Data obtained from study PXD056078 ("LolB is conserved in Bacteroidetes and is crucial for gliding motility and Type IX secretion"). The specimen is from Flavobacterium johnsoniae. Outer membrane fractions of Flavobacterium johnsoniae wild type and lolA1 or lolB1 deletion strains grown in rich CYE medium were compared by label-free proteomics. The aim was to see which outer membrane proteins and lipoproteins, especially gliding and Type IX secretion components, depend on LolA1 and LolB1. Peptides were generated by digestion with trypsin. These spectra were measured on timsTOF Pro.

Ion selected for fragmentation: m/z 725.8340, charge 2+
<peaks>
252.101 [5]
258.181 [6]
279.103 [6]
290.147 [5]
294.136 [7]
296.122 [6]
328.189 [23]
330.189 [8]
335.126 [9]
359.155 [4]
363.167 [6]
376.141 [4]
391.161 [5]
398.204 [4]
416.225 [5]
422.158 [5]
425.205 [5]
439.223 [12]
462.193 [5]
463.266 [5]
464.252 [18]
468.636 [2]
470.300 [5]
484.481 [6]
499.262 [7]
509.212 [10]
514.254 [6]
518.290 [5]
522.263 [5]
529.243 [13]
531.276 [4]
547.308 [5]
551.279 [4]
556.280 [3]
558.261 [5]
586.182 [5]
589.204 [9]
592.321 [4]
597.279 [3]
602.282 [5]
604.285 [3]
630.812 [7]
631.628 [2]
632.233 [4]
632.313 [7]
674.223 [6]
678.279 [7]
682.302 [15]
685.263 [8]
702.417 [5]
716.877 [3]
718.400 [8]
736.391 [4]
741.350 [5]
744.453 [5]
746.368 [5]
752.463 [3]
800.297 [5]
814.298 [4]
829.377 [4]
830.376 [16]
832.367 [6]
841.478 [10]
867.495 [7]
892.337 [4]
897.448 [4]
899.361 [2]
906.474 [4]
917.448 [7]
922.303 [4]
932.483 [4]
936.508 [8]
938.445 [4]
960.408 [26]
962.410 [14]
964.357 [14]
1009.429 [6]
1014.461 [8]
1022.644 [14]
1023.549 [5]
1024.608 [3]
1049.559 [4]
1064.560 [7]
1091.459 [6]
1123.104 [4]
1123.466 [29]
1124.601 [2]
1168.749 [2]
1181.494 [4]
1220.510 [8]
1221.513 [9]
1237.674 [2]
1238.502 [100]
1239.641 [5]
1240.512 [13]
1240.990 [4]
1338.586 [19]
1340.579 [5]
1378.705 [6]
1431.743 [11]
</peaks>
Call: IVDYMFNEYEK (prob. 0.99)
Molecular formula: C67H95N13O21S
Calculated mass: 1449.6486 Da
Matched intensity: 31%
Bonds covered: 6 of 10
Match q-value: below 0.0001
Protein: tRNA-specific 2-thiouridylase MnmA (mnmA, A5FHA9)
Order not fixed by the main ion series: I1-V2, N7-E8, Y9-K11
What each peak is: y(9) = 1238.502, y(8) = 1123.466, y(7) = 960.408, b(3) = 328.189, y(5) = 682.302, y(3) = 439.223, y(9)-H2O iso1 = 1221.513, y(9)-H2O = 1220.510, internal EYE = 422.158, internal FNE = 391.161, y(6) = 829.377, b(5)-H2O = 604.285
Likely co-fragmented peptide: VNITSAYGNISLAK/2 at m/z 725.90, with y(7) = 702.417, y(9) = 936.508, y(10) = 1023.549, y(11) = 1124.601, y(12) = 1237.674